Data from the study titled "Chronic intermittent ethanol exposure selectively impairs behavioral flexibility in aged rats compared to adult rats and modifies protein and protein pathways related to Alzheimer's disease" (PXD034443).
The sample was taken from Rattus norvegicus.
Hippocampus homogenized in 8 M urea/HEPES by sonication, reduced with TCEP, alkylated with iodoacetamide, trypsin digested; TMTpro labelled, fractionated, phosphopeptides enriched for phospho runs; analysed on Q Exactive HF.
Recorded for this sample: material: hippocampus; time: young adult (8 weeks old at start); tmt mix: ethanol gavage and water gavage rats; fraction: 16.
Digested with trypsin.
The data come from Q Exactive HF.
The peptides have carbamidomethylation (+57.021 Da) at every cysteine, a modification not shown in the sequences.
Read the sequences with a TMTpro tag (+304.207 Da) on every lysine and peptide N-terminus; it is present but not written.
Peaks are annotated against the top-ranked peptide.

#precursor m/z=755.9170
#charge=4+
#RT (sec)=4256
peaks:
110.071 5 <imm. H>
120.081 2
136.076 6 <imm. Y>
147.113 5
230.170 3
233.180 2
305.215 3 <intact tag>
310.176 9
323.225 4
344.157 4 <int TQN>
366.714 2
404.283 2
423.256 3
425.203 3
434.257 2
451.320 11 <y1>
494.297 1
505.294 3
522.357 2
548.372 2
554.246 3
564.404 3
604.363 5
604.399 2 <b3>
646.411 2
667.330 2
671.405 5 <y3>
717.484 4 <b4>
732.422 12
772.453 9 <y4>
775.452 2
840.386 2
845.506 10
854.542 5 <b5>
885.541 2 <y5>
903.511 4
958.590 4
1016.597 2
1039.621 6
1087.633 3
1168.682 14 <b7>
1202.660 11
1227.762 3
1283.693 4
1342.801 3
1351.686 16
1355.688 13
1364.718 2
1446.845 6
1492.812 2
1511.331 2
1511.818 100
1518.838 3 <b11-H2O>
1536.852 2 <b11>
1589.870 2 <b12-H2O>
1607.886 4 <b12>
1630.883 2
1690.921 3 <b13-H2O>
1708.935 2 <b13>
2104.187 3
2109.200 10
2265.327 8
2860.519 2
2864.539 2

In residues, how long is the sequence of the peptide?
The peptide has 22 residues.

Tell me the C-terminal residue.
Lysine, symbol K.

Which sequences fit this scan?
SIVIHWQPPSSATQNGQITGYK
Probability correct: 99%
Probable second peptide in the scan: VLEEQINEGEQQLK, charge 3, m/z 755.76; its peaks: 564.404 = y2; 646.411 = b3; 775.452 = b4; 903.511 = b5; 1016.597 = b6